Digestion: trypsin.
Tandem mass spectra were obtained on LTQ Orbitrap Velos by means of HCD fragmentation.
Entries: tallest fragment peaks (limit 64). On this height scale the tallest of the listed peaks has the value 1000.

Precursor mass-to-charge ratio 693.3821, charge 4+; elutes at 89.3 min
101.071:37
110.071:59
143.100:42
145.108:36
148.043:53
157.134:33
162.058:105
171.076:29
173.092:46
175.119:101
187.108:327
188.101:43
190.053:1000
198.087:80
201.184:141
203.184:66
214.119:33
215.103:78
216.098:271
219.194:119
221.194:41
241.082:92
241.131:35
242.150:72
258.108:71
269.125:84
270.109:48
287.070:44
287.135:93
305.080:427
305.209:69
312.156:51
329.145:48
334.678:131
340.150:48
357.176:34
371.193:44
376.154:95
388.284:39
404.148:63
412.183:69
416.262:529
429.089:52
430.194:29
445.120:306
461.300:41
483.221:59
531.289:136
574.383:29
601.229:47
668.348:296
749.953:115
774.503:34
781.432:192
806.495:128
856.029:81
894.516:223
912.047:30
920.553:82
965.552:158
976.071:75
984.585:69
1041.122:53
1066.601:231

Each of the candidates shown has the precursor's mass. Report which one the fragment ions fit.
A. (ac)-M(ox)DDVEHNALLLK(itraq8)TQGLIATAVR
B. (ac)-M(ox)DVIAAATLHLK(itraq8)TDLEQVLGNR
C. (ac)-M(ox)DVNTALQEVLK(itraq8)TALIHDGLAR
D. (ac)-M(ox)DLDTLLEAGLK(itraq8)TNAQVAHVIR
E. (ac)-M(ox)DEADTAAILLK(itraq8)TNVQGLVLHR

C = (ac)-M(ox)DVNTALQEVLK(itraq8)TALIHDGLAR. Matched b and y ions per candidate: 3 for A, 4 for B, 18 for C, 4 for D and 4 for E.

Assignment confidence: almost certain, 99%
Peak assignments: 175.119: y1, 416.262: y4, 531.289: y5, 668.348: y6, 334.678: y6(2+), 781.432: y7, 894.516: y8, 965.552: y9, 1066.601: y10, 749.953: y11(2+), 806.495: y12(2+), 856.029: y13(2+), 920.553: y14(2+), 984.585: y15(2+), 1041.122: y16(2+), 190.053: b1, 305.080: b2, 404.148: b3, 912.047: y14-NH3(2+), 976.071: y15-NH3(2+), 241.082: b2-CH4SO, 287.070: b2-H2O, 340.150: b3-CH4SO, 601.229: b5-H2O, 162.058: a1, 376.154: a3, 173.092: int(TA), 187.108: int(DV-CO), 188.101: int(NT-CO), 198.087: int(NT-H2O), 214.119: int(VN), 215.103: int(DV), 216.098: int(NT), 242.150: int(LQ), 258.108: int(QE), 269.125: int(NTA-H2O), 287.135: int(NTA), 329.145: int(DVN), 357.176: int(QEV), 371.193: int(LQE), 430.194: int(DVNT), 774.503: int(EVLK(itraq8)), 101.071: imm(Q), 110.071: imm(H), 305.209: cleaved tag